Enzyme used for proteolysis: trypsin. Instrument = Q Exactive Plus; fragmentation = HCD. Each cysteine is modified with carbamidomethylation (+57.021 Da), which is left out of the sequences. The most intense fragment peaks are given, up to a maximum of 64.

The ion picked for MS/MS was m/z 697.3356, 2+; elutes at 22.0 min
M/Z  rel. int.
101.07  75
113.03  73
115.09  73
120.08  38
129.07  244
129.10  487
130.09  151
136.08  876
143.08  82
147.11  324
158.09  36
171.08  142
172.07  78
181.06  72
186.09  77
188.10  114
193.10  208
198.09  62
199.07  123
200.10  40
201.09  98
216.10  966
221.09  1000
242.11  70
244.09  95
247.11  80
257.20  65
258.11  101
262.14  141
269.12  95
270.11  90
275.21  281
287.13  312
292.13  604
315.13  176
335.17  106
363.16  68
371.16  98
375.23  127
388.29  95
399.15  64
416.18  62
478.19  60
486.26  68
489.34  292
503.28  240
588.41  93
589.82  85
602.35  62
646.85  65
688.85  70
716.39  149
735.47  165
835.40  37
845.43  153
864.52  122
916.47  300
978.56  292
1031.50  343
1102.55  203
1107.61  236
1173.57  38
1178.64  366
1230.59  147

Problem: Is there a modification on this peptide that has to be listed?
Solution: No, none.

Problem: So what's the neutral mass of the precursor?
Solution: 1392.657 Da. Working: subtract the proton mass 1.00728 from the m/z, then multiply by 2.

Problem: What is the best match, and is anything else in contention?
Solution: YGAADAENVQLDK - almost certain

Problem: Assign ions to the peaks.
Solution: 101.07 -> imm(Q); 115.09 -> int(AA-28); 129.07 -> int(GA); 129.10 -> y1-18; 130.09 -> y1-17; 136.08 -> imm(Y); 143.08 -> int(AA); 147.11 -> y1; 193.10 -> a2; 200.10 -> int(GAA); 201.09 -> int(AE); 221.09 -> b2; 244.09 -> int(EN); 258.11 -> int(AAD); 262.14 -> y2; 292.13 -> b3; 315.13 -> int(AEN); 335.17 -> a4; 363.16 -> b4; 375.23 -> y3; 478.19 -> b5; 486.26 -> y4-17; 503.28 -> y4; 602.35 -> y5; 716.39 -> y6; 845.43 -> y7; 916.47 -> y8; 1031.50 -> y9; 1102.55 -> y10; 1173.57 -> y11; 1230.59 -> y12
Likely co-fragmented peptide: TNAENEFVTIKK, charge 2, m/z 697.37; its peaks: 216.10 -> b2; 275.21 -> y2; 287.13 -> b3; 388.29 -> y3; 416.18 -> b4; 489.34 -> y4; 588.41 -> y5; 735.47 -> y6; 978.56 -> y8; 1107.61 -> y9; 1178.64 -> y10